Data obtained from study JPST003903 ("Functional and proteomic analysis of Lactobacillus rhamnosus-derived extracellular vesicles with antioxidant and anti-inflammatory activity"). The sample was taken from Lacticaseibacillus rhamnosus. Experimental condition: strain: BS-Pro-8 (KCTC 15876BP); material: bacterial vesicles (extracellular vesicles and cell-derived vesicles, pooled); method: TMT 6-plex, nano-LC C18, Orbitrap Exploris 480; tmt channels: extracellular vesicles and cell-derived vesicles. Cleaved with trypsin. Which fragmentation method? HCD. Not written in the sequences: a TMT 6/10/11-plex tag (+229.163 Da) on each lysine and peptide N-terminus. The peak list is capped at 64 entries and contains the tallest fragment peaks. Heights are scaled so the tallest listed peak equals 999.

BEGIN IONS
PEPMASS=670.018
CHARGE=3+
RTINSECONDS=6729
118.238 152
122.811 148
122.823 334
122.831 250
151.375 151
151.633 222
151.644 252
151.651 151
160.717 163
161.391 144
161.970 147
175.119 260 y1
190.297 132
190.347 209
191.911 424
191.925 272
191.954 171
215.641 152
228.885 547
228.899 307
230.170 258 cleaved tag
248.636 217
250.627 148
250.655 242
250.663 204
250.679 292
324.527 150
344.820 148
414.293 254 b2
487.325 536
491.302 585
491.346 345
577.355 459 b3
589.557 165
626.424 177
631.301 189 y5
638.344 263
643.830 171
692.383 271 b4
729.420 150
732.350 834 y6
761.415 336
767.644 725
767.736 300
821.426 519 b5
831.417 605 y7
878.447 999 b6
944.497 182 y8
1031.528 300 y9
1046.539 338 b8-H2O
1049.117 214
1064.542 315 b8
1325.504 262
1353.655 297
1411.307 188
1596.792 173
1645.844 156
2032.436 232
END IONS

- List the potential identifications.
  #1 IAYN[+0.9840]EGVSLVTTMSHR - 0.99

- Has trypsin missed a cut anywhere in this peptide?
  Zero missed sites.

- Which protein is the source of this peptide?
  PTS fructose transporter subunit IID (CYJ91_11240, A0AAP8LV80), residues 163 to 178 (other genes whose proteins hold it: 2).

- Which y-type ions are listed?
  y1, y5, y6, y7, y8 and y9.

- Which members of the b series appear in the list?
  b2, b3, b4, b5, b6 and b8.